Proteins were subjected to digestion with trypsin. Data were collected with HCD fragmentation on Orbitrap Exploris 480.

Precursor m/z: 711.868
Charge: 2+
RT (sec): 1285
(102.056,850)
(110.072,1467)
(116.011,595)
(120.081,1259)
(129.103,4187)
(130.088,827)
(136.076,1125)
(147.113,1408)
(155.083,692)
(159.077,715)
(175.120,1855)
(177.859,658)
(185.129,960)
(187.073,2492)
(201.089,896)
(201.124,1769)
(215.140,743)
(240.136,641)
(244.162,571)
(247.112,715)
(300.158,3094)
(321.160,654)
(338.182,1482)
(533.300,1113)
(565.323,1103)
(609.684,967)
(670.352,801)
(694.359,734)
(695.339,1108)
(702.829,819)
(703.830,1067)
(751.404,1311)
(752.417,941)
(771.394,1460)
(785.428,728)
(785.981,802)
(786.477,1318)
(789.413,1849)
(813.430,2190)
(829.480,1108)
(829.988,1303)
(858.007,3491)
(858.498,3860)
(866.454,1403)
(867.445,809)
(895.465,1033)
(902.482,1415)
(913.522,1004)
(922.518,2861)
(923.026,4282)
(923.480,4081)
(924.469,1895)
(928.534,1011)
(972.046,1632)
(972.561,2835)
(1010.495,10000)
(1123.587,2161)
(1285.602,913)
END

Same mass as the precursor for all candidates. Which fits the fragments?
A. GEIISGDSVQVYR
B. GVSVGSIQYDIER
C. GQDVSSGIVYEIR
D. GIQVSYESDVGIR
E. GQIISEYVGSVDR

A, which is GEIISGDSVQVYR. b and y ion matches: 8 for A, 2 for B, 1 for C, 1 for D and 1 for E.

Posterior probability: 99%
Fragment annotation:
102.056 immonium E
136.076 immonium Y
159.077 a2
175.120 y1
187.073 b2
300.158 b3
321.160 y2-NH3
338.182 y2
565.323 y4
751.404 y6
866.454 y7
923.480 y8
1010.495 y9
1123.587 y10